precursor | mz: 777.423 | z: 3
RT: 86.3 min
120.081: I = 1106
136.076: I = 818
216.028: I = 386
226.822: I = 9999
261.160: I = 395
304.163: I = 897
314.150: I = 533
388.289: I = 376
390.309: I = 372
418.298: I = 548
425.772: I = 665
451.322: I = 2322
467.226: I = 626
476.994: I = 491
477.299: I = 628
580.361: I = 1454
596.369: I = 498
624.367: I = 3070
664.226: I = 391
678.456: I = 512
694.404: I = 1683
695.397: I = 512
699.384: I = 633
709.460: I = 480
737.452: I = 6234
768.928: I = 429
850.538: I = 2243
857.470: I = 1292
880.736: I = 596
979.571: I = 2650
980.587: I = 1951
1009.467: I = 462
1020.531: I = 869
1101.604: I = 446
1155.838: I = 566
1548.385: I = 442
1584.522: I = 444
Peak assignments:
451.322 → y1 +K[+304.2071]
580.361 → y2 +E
694.404 → y3 +N
857.470 → y4 +Y
1020.531 → y5 +Y
477.299 → b2 +[+304.2071]-TA
624.367 → b3 +F
737.452 → b4 +L
850.538 → b5 +I
979.571 → b6 +E
596.369 → a3
709.460 → a4
261.160 → internal FL
120.081 → Imm-F
136.076 → Imm-Y
Interpretation: [+304.2071]-TAFLIEPSFYYNEK[+304.2071]
Assignment confidence: confident
Other possibilities: none in contention
Mods: a TMTpro tag on the N-terminus and a TMTpro tag on K14 | Calculated mass: 2329.2491 Da | Intensity explained: 54% | Backbone bonds with an ion: 10 of 13 | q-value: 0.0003 | From protein: Uncharacterized protein (Bd0388, Q6MQS2) | Position in protein: 65-78 | Organism: Bdellovibrio bacteriovorus

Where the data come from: Sample species: Bdellovibrio bacteriovorus HD100. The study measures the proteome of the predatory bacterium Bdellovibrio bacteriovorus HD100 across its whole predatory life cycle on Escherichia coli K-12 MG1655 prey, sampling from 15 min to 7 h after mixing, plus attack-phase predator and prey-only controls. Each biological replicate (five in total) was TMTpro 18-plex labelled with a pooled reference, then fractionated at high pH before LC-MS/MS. Digestion enzyme: trypsin. Measured on Orbitrap Fusion Lumos.